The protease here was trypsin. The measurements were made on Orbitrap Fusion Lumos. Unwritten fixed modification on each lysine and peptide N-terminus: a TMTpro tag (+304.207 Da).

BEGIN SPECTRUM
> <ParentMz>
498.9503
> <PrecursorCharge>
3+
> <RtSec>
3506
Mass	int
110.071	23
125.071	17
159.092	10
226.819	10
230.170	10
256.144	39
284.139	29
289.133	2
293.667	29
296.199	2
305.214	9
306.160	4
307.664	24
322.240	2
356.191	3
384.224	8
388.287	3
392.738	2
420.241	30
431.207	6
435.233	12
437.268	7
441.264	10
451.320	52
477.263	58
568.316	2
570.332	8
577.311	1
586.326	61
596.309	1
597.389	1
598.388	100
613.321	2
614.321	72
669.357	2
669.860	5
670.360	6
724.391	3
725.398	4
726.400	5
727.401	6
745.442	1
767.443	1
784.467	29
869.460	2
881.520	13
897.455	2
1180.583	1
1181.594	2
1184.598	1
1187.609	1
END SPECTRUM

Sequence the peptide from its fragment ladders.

A precursor at m/z 498.9503 with charge 3+ means a neutral mass of 1493.829 Da.

With water plus a proton (19.018) as the starting point, the y ladder from the C-terminus reads:
y1 451.320: +432.302 = K(+304.21)
y2 598.388: +147.068 = F
y3 784.467: +186.079 = W
y4 881.520: +97.053 = P
How far from the last y ion to MH+? 613.32 = an unresolved gap

b series (read from the N-terminus; start 1.007, a proton):
b1 420.241: +419.234 = D with the terminal +304.21
b2 477.263: +57.022 = G
b3 614.321: +137.058 = H
b5 897.455: +283.134 = possibly P + W
From the end of the b ladder to the whole peptide (MH+, less water): 579.37 = possibly F + K(+304.21)

We match the spectrum to DGHPWFK, calculated mass 1493.828 Da.

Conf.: 99%
Fragment matches:
mz,ion
110.071,immonium H
159.092,immonium W
256.144,internal PW-28
284.139,internal PW
305.214,intact tag
307.664,b3^2
356.191,b4^2
384.224,y3-17^2
392.738,y3^2
420.241,b1
431.207,internal PWF
441.264,y4^2
451.320,y1
477.263,b2
586.326,a3
596.309,b3-18
598.388,y2
614.321,b3
767.443,y3-17
784.467,y3
869.460,a5
881.520,y4
897.455,b5